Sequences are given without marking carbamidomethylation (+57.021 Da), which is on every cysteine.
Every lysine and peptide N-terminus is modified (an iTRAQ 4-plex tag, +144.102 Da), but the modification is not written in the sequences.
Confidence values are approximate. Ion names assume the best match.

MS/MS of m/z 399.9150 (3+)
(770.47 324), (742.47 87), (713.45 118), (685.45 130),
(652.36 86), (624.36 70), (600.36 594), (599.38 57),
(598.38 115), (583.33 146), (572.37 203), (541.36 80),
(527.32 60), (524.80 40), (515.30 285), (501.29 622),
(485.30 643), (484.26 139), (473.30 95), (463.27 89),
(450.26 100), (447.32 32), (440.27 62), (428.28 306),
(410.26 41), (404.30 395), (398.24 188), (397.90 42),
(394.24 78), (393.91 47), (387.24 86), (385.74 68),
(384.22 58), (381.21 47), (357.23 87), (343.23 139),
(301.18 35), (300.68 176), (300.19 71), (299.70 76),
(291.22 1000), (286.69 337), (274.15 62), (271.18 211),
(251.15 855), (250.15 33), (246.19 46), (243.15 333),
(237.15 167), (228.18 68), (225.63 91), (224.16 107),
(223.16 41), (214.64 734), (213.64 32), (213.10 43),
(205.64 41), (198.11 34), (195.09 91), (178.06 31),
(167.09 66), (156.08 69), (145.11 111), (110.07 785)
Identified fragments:
- 110.07: imm(H)
- 145.11: tag ion
- 167.09: GH-28 internal
- 195.09: GH internal
- 214.64: y(2)^2
- 243.15: y(3)^2
- 251.15: b(3)^2
- 291.22: y(1)
- 299.70: y(4)^2
- 300.68: b(4)^2
- 301.18: b(4)^2 isotope
- 357.23: b(5)^2
- 385.74: b(6)^2
- 393.91: parent-18^3
- 394.24: parent-17^3
- 410.26: y(2)-18
- 428.28: y(2)
- 440.27: y(7)-18^2
- 473.30: a(3)
- 484.26: b(3)-17
- 485.30: y(3)
- 501.29: b(3)
- 572.37: a(4)
- 583.33: b(4)-17
- 598.38: y(4)
- 599.38: parent^2
- 600.36: b(4)
- 685.45: a(5)
- 713.45: b(5)
- 742.47: a(6)
- 770.47: b(6)
Top candidate: RAEVLGHK
Est. probability: 98%
Monoisotopic mass: 1196.7233 Da
Explained intensity: 71%
Bonds covered: 5 of 7
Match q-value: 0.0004
Neutral mass: 1196.723 Da

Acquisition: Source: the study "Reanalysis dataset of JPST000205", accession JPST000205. Source organism: Homo sapiens. Experimental condition: strain: HCT116; material: cells; health: colorectal cancer; itraq mix: metastatic clone (116, 117) vs non-metastatic parent clone (114, 115). Protein digestion was performed with trypsin. Which instrument? LTQ Orbitrap Velos.